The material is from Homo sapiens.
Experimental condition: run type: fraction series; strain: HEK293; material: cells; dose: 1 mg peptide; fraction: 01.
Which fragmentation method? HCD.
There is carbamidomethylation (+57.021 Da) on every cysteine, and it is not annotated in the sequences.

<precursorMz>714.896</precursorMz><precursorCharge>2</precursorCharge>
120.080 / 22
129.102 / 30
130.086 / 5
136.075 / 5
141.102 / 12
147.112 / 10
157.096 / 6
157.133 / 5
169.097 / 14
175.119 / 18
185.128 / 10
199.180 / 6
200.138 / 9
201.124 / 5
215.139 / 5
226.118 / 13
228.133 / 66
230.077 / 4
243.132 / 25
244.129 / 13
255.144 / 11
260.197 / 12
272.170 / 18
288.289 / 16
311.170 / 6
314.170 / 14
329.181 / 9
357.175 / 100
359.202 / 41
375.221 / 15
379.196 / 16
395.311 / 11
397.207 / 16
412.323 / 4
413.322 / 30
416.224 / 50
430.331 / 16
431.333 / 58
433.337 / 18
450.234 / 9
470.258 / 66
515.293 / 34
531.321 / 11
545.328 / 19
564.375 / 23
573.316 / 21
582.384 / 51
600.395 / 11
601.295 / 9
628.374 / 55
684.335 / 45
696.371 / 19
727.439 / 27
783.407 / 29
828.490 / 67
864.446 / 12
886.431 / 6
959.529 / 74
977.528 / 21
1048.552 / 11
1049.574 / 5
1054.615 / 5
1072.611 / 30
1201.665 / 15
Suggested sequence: (+43.01)-ALELMTVLVGSPR
Probability: 0.99
Other possibilities: none
Modified residues: carbamylation on the N-terminus; Molecular formula: C62H109N17O19S; Protein: Galactokinase (GALK1, P51570); Residues: 56-68; Protein's organism: Homo sapiens; Precursor neutral mass: 1427.777 Da; Residues the ladder does not order: A1-L2
Peaks accounted for:
175.119  y1
272.170  y2
359.202  y3
416.224  y4
515.293  y5
628.374  y6
727.439  y7
828.490  y8
959.529  y9
1072.611  y10
1201.665  y11
228.133  b2
357.175  b3
470.258  b4
601.295  b5
255.144  y2-NH3
684.335  b6-H2O
783.407  b7-H2O
200.138  a2
329.181  a3
129.102  internal VG-CO
157.096  internal VG
201.124  internal TV
215.139  internal LE-CO
226.118  internal VGS-H2O
243.132  internal LE
244.129  internal VGS